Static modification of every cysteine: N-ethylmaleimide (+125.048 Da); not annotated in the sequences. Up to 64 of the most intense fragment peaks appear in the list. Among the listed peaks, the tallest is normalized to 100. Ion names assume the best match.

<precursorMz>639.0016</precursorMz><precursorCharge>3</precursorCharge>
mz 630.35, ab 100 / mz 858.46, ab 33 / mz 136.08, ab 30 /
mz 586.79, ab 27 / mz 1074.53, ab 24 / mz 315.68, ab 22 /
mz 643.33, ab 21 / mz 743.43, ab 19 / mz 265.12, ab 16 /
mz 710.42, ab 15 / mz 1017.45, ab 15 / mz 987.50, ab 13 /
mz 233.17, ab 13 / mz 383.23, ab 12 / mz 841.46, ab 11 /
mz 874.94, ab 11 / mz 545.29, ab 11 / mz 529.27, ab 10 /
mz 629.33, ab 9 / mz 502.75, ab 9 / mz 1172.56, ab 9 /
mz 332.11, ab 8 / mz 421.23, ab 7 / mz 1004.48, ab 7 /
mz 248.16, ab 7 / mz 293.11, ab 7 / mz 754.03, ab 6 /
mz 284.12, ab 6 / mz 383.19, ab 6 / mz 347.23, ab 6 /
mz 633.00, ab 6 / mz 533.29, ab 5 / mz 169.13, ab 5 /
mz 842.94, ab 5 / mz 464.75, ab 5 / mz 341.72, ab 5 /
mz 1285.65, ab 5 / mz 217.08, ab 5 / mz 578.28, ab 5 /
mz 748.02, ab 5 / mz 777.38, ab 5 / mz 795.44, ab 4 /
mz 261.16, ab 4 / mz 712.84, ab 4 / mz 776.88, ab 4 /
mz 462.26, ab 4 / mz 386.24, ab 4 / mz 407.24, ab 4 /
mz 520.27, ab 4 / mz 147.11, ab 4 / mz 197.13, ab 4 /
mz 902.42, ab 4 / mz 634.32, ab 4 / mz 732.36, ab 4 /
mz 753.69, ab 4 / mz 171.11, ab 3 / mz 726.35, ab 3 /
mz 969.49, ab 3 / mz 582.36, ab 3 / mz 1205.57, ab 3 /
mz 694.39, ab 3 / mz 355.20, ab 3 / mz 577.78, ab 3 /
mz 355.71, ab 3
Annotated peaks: y1 147.11, y2 248.16, y3 347.23, y4 462.26, y5 533.29, y6 630.35, y6++ 315.68, y7 743.43, y8 858.46, y9 987.50, y10 1074.53, y11 1205.57, b3 386.24, b5 582.36, b7 710.42, b7++ 355.71, b8 841.46, b8++ 421.23, b9++ 464.75, b10++ 529.27, b11 1172.56, b11++ 586.79, b12 1285.65, b12++ 643.33, y9-H2O 969.49, b10-H2O++ 520.27, b11-H2O++ 577.78, b11-NH3++ 578.28, b12-H2O++ 634.32, p-H2O+++ 633.00, int. PV-CO 169.13, int. PV 197.13, int. SE 217.08, int. PAD 284.12, int. SED 332.11, int. KEP 355.20, int. EPVG 383.19
Peptide matches:
1. KKEPVGAMSEDLPADVTK (firm)
PTMs: none
Theoretical neutral mass: 1913.9768 Da
Mass error: +3.2 ppm
Intensity explained: 67%
Bonds covered: 13 of 17
Source protein: serine--tRNA ligase (SerRS, Q9VQL1)
Residues: 70-87
Order not fixed by the main ion series: K1-E3, P4-V5, G6-A7

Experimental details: Species: Drosophila melanogaster. Recorded for this sample: strain: S2R+; material: cells; silac mix: Hakai knockdown (heavy) vs lacZ control knockdown (light), forward. The protease here was trypsin. Instrument: Q Exactive Plus, HCD.